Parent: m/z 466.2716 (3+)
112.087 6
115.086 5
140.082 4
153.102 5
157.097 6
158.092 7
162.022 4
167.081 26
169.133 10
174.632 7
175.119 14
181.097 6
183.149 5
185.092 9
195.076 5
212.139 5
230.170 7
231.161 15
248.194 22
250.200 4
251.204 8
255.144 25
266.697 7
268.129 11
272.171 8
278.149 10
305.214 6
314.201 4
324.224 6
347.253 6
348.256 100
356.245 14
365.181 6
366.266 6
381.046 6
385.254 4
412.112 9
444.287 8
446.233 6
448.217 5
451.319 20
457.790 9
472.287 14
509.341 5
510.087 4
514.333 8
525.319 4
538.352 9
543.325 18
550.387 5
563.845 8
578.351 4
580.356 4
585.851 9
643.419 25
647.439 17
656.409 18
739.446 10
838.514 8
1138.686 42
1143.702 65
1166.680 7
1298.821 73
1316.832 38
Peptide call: [TMTpro]-RVT[Phospho]IASLPR
Confidence: 99%
Monoisotopic mass: 1395.7924 Da
Mass error: +0.4 ppm
Share of listed intensity explained: 23%
Backbone bonds with an ion: 7 of 8
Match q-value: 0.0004
Taxon: Rattus norvegicus
Observed mass: 1395.793 Da
Residues whose order the peaks leave open: V2-T3
Fragment annotation:
* 643.419 = b3-H3PO4
* 255.144 = y2-NH3
* 543.325 = y5
* 656.409 = y6
* 231.161 = b1++
* 472.287 = y4
* 175.119 = y1
* 739.446 = y7-H3PO4
* 457.790 = b6-H3PO4++
* 514.333 = b7-H3PO4++
* 838.514 = y8-H3PO4
* 272.171 = y2
* 158.092 = y1-NH3
* 305.214 = tag ion
* 112.087 = imm(R-NH3)
* 385.254 = y3

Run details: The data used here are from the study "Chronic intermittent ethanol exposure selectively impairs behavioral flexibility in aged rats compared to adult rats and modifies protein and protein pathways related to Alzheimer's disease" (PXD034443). The sample material stems from Rattus norvegicus. Sample conditions: material: hippocampus; time: aged (70 weeks old at start); extract: phosphopeptide enrichment; tmt mix: ethanol gavage and water gavage rats; fraction: 4. Proteins were cut into peptides with trypsin. The experiment used Q Exactive HF as its mass spectrometer.